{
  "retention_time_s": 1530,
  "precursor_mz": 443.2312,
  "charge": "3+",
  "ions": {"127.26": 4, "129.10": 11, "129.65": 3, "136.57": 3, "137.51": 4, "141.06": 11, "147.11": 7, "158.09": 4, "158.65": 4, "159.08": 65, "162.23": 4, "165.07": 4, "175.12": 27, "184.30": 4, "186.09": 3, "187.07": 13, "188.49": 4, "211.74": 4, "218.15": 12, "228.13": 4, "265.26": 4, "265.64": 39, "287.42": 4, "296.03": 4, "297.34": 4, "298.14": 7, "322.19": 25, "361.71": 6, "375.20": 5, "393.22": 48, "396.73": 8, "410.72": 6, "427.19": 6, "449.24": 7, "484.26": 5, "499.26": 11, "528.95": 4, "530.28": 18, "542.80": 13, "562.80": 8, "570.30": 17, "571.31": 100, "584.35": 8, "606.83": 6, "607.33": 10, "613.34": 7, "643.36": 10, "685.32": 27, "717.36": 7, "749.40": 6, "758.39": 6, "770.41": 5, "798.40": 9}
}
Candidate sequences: {"DAGGIRDIHAFR": "99%"}
PTMs: none; Chemical formula: C57H90N20O17; Monoisotopic mass: 1326.6793 Da; Mass error: -5.6 ppm; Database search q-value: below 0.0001; Observed mass: 1326.672 Da; Residues the ladder does not order: G4-R6
Peak labels:
175.12 y1
322.19 y2
393.22 y3
530.28 y4
265.64 y4²⁺
643.36 y5
758.39 y6
542.80 y9²⁺
571.31 y10²⁺
606.83 y11²⁺
187.07 b2
570.30 b6
685.32 b7
798.40 b8
158.09 y1-NH3
449.24 y7-NH3²⁺
562.80 y10-NH3²⁺
159.08 a2
770.41 a8
186.09 int. AGG
228.13 int. GGI

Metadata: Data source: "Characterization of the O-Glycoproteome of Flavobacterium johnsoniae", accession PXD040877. The material is from Flavobacterium johnsoniae UW101. Sample conditions: strain: UW101; material: soluble fraction; extract: SDS-PAGE gel bands, trypsin digest. Enzyme: trypsin. The measurements were made on Orbitrap Fusion Lumos.